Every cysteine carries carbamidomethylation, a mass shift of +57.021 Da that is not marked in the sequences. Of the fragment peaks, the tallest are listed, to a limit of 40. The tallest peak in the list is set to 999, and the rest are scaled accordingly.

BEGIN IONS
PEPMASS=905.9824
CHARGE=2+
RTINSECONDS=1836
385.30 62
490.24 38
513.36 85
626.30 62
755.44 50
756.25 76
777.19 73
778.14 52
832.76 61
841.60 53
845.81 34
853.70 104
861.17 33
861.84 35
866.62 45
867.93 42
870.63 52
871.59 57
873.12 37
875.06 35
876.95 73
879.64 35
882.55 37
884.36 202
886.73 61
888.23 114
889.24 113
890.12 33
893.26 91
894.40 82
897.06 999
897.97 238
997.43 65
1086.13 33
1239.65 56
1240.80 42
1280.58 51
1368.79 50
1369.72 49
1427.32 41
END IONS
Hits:
* EQGKEELLEEIQPLR: 99%
PTMs: none; Formula: C78H131N21O28; Error: +1.7 ppm; Bond coverage: 9 of 14; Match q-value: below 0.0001; Precursor neutral mass: 1809.950 Da; Order taken from the database: Q2-K4, E6-L7, P13-R15
Fragment ions: y_3 = 385.30; y_4 = 513.36; y_5 = 626.30; y_6 = 755.44; y_7 = 884.36; y_8 = 997.43; y_10 = 1239.65; y_11 = 1368.79; y_14++ = 841.60; b_11-H2O = 1280.58; precursor-H2O++ = 897.06; y_10 isotope = 1240.80; y_11 isotope = 1369.72

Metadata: Sampled organism(s): Eubacterium limosum. Sample details: strain: ATCC 8486; genome: CP019962.1; material: cells; treatment: gamma-butyrobetaine as growth substrate; dose: 50 mM; medium: defined anaerobic low salt medium. Enzymatic digestion was performed using trypsin. Acquisition instrument: Orbitrap Fusion. Fragment tolerance: 0.5 m/z.